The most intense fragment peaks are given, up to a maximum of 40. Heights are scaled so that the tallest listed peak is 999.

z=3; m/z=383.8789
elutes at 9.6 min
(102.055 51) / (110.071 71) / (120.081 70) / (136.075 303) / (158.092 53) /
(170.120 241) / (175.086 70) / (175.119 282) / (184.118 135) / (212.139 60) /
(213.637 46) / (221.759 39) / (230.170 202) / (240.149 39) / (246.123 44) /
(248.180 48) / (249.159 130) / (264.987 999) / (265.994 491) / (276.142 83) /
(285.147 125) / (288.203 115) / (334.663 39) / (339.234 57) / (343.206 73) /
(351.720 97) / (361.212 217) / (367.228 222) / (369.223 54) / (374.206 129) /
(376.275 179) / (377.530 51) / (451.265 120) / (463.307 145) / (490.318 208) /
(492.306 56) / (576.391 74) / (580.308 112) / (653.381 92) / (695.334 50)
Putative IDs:
1) [TMT6plex]-HDGELPPR - 0.95
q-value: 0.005
Source protein: Phosphoribosylformylglycinamidine synthase subunit PurL (purL, A0ABX6NF98)
Location: 369-376
Organism: Oceanidesulfovibrio marinus
Peptide ends: one end was not made by the enzyme
Order taken from the database: D2-E4
Peak annotations: 102.055 (Imm-E), 110.071 (Imm-H), 158.092 (y1-NH3), 175.119 (y1), 184.118 (b1^2), 230.170 (whole tag), 334.663 (b4^2), 339.234 (a1), 367.228 (b1), 369.223 (y3)

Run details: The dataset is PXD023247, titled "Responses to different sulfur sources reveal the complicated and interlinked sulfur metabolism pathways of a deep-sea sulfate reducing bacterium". Organism(s): Oceanidesulfovibrio marinus. The sample: run type: fraction series; strain: CS1; material: cells. Digestion protease: trypsin. Fragmentation by HCD; spectra measured on Q Exactive Plus.